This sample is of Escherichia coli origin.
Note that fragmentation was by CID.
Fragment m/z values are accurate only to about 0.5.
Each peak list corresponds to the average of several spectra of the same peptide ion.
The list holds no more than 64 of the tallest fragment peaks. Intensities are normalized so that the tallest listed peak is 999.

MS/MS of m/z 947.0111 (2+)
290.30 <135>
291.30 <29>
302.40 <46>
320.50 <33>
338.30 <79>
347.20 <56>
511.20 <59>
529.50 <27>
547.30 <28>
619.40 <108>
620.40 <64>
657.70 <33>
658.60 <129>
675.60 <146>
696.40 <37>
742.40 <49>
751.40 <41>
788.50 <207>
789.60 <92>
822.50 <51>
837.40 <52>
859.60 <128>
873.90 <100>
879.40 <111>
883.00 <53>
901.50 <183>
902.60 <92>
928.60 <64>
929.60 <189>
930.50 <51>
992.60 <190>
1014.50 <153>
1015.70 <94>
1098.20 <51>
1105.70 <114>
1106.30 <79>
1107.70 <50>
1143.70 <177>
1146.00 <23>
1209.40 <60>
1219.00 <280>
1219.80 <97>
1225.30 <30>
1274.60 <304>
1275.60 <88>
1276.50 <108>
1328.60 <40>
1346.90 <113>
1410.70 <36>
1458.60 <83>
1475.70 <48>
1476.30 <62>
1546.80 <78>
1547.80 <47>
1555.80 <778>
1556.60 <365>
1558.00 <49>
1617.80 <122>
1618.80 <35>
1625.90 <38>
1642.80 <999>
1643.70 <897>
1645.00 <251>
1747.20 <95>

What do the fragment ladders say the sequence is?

The uncharged mass of the precursor at m/z 947.0111 (2+) is 1892.008 Da.

y series read C-terminus first; origin at water plus a proton (19.018):
y? 347.20: +328.18 = a gap that this step does not resolve
y? 547.30: +200.10 = a gap, perhaps A + E, or C + P, or L/I + S, or T + V
y? 675.60: +128.30 = K/Q
y? 788.50: +112.90 = L/I
y? 901.50: +113.00 = L/I
y? 1014.50: +113.00 = L/I
y? 1143.70: +129.20 = E
y? 1274.60: +130.90 = M
y? 1555.80: +281.20 = a gap that this step does not resolve
y? 1642.80: +87.00 = S
How far from the last y ion to MH+? 250.21 = a gap, perhaps C + F, or C + M(+15.99), or H + L/I, or S + Y

b ladder from the N-terminus, baseline proton = 1.007:
b? 338.30: +337.29 = a gap that this step does not resolve
b? 619.40: +281.10 = a gap that this step does not resolve
b? 879.40: +260.00 = a gap, perhaps E + M, or F + L/I, or L/I + M(+15.99), or P + Y
b? 992.60: +113.20 = L/I
b? 1105.70: +113.10 = L/I
b? 1346.90: +241.20 = a gap, perhaps K/Q + L/I
b? 1475.70: +128.80 = E
b? 1546.80: +71.10 = A
b? 1617.80: +71.00 = A
b? 1747.20: +129.40 = E
Final b -> MH+ less water: 127.80 = K/Q

What the steps support is [gap 250.21]S[gap 281.10]MELLL(K/Q)EAAE(K/Q); they leave the rest open. Read L as L or I.

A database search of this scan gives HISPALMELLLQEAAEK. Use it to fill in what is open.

250.21 Da is HI, whose residues add up to 250.143.
281.10 Da is PAL, whose residues add up to 281.174.
Whole peptide: calculated 1892.008 Da, measured 1892.008.

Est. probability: 0.99
Explained peaks: 338.30 b3, 347.20 y3, 529.50 y5-H2O, 547.30 y5, 619.40 b6, 675.60 y6, 788.50 y7, 789.60 y7 iso1, 873.90 b16^2+, 879.40 b8, 901.50 y8, 902.60 y8 iso1, 992.60 b9, 1014.50 y9, 1105.70 b10, 1143.70 y10, 1274.60 y11, 1275.60 y11 iso1, 1328.60 b12-H2O, 1346.90 b12, 1475.70 b13, 1546.80 b14, 1547.80 b14 iso1, 1555.80 y14, 1617.80 b15, 1618.80 b15 iso1, 1625.90 y15-NH3, 1642.80 y15, 1643.70 y15 iso1, 1747.20 b16